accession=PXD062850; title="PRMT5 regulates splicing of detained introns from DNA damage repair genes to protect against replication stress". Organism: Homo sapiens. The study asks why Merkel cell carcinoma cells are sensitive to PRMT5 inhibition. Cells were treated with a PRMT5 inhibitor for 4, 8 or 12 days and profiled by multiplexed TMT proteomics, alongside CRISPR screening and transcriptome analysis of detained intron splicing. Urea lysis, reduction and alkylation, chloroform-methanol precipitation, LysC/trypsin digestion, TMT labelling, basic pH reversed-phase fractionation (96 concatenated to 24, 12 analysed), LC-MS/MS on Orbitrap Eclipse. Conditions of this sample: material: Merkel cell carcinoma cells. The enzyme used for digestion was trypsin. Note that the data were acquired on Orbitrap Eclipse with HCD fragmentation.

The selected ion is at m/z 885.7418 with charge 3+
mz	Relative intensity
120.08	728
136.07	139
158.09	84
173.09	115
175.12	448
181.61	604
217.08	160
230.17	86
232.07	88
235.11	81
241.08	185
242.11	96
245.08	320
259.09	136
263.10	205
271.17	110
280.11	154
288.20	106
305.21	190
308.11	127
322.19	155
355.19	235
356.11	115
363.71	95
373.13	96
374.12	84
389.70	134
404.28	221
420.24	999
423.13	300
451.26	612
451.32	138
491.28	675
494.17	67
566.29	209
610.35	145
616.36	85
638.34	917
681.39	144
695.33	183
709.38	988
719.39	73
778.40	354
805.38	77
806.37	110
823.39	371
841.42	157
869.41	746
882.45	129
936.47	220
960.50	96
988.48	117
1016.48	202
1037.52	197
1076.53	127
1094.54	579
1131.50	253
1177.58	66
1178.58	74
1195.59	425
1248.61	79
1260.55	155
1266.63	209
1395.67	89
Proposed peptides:
1) (+304.21)-N(+0.98)AFAC(+57.02)FDEEATGTIQEDYLR [99%]
Modified residues: a TMTpro tag on the N-terminus, deamidation on N1 and carbamidomethylation on C5
Monoisotopic mass: 2654.2131 Da
Backbone bonds with an ion: 19 of 19
Measured neutral mass: 2654.204 Da
Order taken from the database: none
Interpreted peaks:
mz,ion
420.24,b1
709.38,b4
638.34,b3
869.41,b5
120.08,F immonium
491.28,b2
451.26,y3
1094.54,y9
175.12,y1
1195.59,y10
823.39,y6
245.08,DE internal
423.13,C(+57.02)FD internal
1131.50,b7
936.47,y7
1266.63,y11
566.29,y4
263.10,FD internal
1016.48,b6
1037.52,y8
305.21,tag ion
241.08,EE-H2O internal
695.33,y5
217.08,DE-CO internal
841.42,a5
1260.55,b8
280.11,C(+57.02)F-CO internal
610.35,a3
681.39,a4
136.07,Y immonium
259.09,EE internal
308.11,C(+57.02)F internal
1076.53,y9-H2O
988.48,a6
356.11,DEE-H2O internal
173.09,AT internal
271.17,y2-NH3
806.37,y6-NH3
288.20,y2
373.13,QED internal
1395.67,y12
232.07,AC(+57.02) internal
374.12,DEE internal
158.09,y1-NH3
235.11,FD-CO internal
1248.61,y11-H2O
805.38,y6-H2O
1178.58,y10-H2O M+1
494.17,AC(+57.02)FD internal
1177.58,y10-H2O